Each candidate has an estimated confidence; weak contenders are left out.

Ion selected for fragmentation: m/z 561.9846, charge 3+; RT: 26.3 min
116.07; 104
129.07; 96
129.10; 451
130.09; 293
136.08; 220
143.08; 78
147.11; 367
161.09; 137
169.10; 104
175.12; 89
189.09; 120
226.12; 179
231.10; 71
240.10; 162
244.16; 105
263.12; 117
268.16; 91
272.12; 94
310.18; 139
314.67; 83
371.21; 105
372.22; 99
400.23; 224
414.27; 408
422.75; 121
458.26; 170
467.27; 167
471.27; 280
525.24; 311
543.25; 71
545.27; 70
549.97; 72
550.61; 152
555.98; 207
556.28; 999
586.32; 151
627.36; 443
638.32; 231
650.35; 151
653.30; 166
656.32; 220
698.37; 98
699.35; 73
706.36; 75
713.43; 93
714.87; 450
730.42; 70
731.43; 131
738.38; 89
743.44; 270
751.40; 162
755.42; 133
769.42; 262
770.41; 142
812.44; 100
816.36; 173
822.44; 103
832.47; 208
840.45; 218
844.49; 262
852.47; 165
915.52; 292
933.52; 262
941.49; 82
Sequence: EEQRLIATSNKPAVK - secure, 99%
Precursor error: +0.3 ppm | Species: Mus musculus
Explained peaks: 129.10 (y1-H2O+), 130.09 (y1-NH3+), 147.11 (y1+), 231.10 (a2+), 263.12 (b4-H2O++), 268.16 (internal PAV), 372.22 (y7++), 414.27 (y4+), 422.75 (y8++), 458.26 (y9++), 525.24 (b4-H2O+), 543.25 (b4+), 555.98 (parent-H2O+++), 638.32 (b5-H2O+), 713.43 (y13++), 743.44 (y7+), 751.40 (b6-H2O+), 769.42 (b6+), 822.44 (b7-H2O+), 840.45 (b7+), 844.49 (y8+), 915.52 (y9+), 941.49 (b8+)

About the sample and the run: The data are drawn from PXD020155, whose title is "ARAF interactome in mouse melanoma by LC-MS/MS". The sample was obtained from Mus musculus. The sample was digested using trypsin. Instrument = Q Exactive HF-X; fragmentation = HCD.